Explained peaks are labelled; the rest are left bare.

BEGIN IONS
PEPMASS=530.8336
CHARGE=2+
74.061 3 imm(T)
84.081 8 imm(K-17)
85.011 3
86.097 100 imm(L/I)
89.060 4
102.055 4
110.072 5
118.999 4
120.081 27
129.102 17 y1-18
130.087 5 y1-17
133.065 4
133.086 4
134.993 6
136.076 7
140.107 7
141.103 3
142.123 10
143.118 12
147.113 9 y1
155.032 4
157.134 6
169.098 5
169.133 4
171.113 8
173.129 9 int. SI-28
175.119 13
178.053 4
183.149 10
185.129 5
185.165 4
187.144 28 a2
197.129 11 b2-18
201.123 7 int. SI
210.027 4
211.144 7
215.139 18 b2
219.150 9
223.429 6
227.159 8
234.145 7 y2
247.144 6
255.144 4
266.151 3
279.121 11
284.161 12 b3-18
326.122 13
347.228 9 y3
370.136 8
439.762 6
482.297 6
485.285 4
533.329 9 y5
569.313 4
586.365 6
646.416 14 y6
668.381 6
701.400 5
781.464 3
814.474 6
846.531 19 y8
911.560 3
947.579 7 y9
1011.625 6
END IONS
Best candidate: ITSILSVLSK, probability 99%
Theoretical neutral mass: 1059.6540 Da | Precursor error: -1.2 ppm | Backbone bonds with an ion: 7 of 9 | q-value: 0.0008 | Organism: Saccharomyces cerevisiae | Observed mass: 1059.653 Da

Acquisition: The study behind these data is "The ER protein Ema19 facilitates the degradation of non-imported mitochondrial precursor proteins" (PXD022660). Species in the dataset: Chlamydomonas reinhardtii and Saccharomyces cerevisiae. The sample: material: cell lysate; medium: full medium with 2% glucose; extract: GFP-Trap co-immunoprecipitation, on-bead tryptic digest. Enzymatic digestion was performed using trypsin. Analysis was carried out on Q Exactive HF. These are deconvoluted peaks, so an ion of higher charge, the precursor included, can appear at its 1+ m/z.